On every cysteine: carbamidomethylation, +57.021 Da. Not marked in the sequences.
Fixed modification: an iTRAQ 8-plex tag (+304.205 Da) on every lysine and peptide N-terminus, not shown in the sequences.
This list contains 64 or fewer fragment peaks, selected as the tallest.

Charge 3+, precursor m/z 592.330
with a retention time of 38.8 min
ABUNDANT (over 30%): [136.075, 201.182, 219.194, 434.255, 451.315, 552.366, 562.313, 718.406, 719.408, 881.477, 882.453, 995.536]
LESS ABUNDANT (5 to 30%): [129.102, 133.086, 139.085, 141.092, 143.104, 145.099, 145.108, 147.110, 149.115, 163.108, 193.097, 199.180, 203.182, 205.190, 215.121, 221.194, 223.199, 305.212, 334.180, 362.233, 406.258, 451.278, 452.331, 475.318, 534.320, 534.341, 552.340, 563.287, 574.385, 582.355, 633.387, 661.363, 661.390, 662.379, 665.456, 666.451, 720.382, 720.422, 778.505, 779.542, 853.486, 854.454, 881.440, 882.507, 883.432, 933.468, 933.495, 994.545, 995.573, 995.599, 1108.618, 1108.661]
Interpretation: GLVEDDFLMK
Estimated confidence: good
Alternative assignments: none
PTMs: only the fixed ones
Elemental formula: C66[13C]14H131N17[15N]2O23S
Bonds covered: 6 of 9
Species: Felis catus
Precursor neutral mass: 1773.968 Da
Order not fixed by the main ion series: E4-D6, F7-L8
Interpreted peaks: intact tag (305.212) | b1 (362.233) | y1 (451.315) | b2 (475.318) | b3 (574.385) | y2 (582.355) | b6 (933.495)

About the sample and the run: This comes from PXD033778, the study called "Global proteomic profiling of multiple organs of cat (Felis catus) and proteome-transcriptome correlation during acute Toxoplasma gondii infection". The sample is from Felis catus. The sample: time: 7 days post-infection. Digestion: trypsin. Instrument: TripleTOF 5600.